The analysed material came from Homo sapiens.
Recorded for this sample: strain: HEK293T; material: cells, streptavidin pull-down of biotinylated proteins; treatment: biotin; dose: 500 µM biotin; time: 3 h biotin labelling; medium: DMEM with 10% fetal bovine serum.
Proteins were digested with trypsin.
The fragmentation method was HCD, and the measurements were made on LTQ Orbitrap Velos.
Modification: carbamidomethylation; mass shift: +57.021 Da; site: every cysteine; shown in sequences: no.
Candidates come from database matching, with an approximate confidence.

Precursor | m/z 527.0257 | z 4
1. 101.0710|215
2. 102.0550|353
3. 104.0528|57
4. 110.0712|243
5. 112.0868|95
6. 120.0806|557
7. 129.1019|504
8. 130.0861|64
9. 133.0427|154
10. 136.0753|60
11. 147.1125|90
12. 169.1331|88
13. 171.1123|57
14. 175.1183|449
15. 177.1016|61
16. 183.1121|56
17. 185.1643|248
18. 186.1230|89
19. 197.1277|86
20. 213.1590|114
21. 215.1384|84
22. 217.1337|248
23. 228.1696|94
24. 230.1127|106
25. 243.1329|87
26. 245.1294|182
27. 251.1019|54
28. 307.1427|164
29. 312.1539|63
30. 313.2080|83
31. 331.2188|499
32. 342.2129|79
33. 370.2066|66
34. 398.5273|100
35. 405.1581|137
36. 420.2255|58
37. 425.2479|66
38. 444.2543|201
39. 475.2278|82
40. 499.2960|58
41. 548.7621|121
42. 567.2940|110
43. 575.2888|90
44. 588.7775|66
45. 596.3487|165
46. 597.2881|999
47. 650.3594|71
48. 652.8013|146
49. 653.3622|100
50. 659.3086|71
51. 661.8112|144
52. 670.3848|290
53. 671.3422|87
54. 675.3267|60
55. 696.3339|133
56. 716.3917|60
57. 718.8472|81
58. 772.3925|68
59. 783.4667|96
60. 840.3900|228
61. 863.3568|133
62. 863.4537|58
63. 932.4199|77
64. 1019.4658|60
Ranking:
* VKNVTQIEPFCLETDRR | 98%
Monoisotopic mass: 2104.0735 Da
Species: Homo sapiens
Fragment annotation: y9++ (597.2881) | immonium F (120.0806) | y2 (331.2188) | y1 (175.1183) | immonium E (102.0550) | b6 (670.3848) | internal PF-CO (217.1337) | immonium Q (101.0710) | internal PF (245.1294) | immonium C(cam) (133.0427) | y10-H2O++ (652.8013) | y10++ (661.8112) | internal PFC (405.1581) | y8++ (548.7621) | internal TQ (230.1127) | y9+++ (398.5273) | b6-NH3 (653.3622) | b7 (783.4667) | immonium R-NH3 (112.0868) | b2 (228.1696) | internal IE (243.1329) | internal IE-CO (215.1384) | y2-H2O (313.2080) | y7++ (475.2278) | b3 (342.2129) | y7-NH3 (932.4199) | y5-NH3 (659.3086) | y6-NH3 (772.3925) | y9-NH3++ (588.7775)